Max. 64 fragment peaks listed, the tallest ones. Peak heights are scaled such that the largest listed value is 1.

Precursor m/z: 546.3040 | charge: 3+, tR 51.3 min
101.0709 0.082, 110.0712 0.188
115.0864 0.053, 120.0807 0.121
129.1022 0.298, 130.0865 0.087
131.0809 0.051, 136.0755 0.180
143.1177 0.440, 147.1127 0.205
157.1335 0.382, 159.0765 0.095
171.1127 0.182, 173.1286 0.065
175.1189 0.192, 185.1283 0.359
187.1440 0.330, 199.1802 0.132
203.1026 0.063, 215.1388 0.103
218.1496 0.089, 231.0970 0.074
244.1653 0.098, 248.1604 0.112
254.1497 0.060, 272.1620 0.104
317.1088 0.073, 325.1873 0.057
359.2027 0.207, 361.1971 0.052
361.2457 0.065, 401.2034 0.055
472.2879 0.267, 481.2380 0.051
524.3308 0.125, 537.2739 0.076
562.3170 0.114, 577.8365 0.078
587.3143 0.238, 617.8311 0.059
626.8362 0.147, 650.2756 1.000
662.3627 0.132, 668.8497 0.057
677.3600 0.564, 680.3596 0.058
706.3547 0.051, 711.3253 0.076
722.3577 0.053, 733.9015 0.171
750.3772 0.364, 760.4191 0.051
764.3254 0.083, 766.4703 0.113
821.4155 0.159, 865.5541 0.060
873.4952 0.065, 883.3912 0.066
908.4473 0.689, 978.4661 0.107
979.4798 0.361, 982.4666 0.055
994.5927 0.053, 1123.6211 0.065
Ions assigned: 175.1189 is y1 +R | 524.3308 is y4 +HVL | 766.4703 is y6 +NK | 1123.6211 is y9 +EEV | 562.3170 is y9^2 | 626.8362 is y10^2 +E | 677.3600 is y11^2 +T | 733.9015 is y12^2 +I | 171.1127 is b2 +GL | 617.8311 is y10-H2O^2 | 668.8497 is y11-NH3^2 | 143.1177 is a2 | 110.0712 is imm. H
Best candidate: GLITEEEVNKHVLR, probability 0.99
PTMs: none
Theoretical neutral mass: 1635.8944 Da
Mass error: -2.6 ppm
Explained intensity: 24%
Bonds covered: 7 of 13
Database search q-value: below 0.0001
Measured neutral mass: 1635.890 Da
Probable second peptide in the scan: IASAYDIPSR, 2+, precursor 546.79. Ions: 185.1283 is b2 | 272.1620 is b3 | 359.2027 is y3 | 472.2879 is y4 | 587.3143 is y5 | 750.3772 is y6 | 821.4155 is y7 | 908.4473 is y8 | 979.4798 is y9

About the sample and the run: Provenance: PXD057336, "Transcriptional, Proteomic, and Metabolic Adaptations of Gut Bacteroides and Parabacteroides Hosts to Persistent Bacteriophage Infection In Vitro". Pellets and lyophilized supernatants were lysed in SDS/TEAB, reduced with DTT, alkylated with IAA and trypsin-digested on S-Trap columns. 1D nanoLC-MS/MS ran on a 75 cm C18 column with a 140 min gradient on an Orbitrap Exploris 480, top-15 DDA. Digestion of the proteins employed trypsin. Data were collected with HCD fragmentation on Orbitrap Exploris 480.